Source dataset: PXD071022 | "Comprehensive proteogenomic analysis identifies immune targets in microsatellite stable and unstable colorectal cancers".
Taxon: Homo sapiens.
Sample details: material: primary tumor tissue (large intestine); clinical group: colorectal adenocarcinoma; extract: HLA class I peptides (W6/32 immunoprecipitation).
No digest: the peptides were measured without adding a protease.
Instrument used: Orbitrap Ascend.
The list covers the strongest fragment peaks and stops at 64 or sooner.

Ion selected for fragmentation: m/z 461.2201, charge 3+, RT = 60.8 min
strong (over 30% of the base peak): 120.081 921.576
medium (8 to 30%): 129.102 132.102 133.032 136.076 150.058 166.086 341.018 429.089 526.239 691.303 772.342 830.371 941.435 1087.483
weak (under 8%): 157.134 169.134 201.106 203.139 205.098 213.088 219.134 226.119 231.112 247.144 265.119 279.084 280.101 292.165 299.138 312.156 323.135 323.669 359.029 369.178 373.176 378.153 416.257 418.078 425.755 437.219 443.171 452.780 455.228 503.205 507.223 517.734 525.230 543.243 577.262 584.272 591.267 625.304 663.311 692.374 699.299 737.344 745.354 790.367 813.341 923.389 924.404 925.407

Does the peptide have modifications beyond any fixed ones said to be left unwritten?
No modification to report.

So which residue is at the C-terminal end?
Phenylalanine (F)

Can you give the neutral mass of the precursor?
Result 1380.638 Da; calc: (m/z − 1.00728) × 3.

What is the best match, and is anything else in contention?
KYYEDNKQFF
Conf.: 99%

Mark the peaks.
120.08,immonium F
136.08,immonium Y
166.09,y1
292.17,b2
437.22,b3-H2O
455.23,b3
584.27,b4
699.30,b5
813.34,b6
924.40,b7-NH3
941.44,b7

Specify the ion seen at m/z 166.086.
m/z 166.086 is identified as y1, representing the last residue (F), charge 1+.